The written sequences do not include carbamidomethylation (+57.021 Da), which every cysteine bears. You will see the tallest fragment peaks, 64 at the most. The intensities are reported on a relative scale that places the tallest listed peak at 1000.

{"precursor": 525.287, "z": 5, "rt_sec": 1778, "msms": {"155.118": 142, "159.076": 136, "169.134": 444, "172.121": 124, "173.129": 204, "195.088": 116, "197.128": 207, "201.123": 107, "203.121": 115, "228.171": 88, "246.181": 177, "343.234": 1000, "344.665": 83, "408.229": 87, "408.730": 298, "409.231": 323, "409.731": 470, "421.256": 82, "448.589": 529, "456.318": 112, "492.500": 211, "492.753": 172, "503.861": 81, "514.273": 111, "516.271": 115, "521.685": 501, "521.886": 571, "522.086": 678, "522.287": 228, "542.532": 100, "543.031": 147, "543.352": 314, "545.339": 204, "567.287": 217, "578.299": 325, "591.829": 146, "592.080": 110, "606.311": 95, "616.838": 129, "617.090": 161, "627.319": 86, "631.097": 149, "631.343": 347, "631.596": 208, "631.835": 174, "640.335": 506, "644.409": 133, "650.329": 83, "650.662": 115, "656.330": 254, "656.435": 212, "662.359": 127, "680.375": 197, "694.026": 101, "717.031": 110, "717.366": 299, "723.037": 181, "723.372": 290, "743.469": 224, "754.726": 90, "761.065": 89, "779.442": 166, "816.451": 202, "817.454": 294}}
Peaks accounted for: [(246.181, "y2"), (343.234, "y3"), (172.121, "y3^2+"), (456.318, "y4"), (543.352, "y5"), (656.435, "y6"), (743.469, "y7"), (448.589, "y12^3+"), (159.076, "b2"), (567.287, "b6"), (680.375, "b7"), (779.442, "b8"), (640.335, "b12^2+"), (578.299, "b16^3+"), (627.319, "b17^3+"), (656.330, "b18^3+"), (694.026, "b19^3+"), (723.037, "b20^3+"), (228.171, "y2-H2O"), (662.359, "b7-H2O"), (521.685, "precursor-H2O^5+"), (521.886, "precursor-NH3^5+"), (169.134, "int. PV-CO"), (173.129, "int. SI-CO"), (195.088, "int. HG"), (197.128, "int. PV"), (201.123, "int. SI"), (421.256, "int. HGLL"), (522.086, "precursor-NH3^5+ iso1"), (522.287, "precursor-NH3^5+ iso2"), (723.372, "b20^3+ iso1")]
Hits: {"TGTHGLLVKQEDMKGHFSISIPVK": "very strong"}
Chemical formula: C117H192N32O34S
Theoretical neutral mass: 2621.3999 Da
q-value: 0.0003
Precursor neutral mass: 2621.399 Da
Residues the ladder does not order: T1-G2, T3-L6, K9-D12, M13-H16, V23-K24

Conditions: Enzyme used for proteolysis: trypsin. Peptides were fragmented with HCD.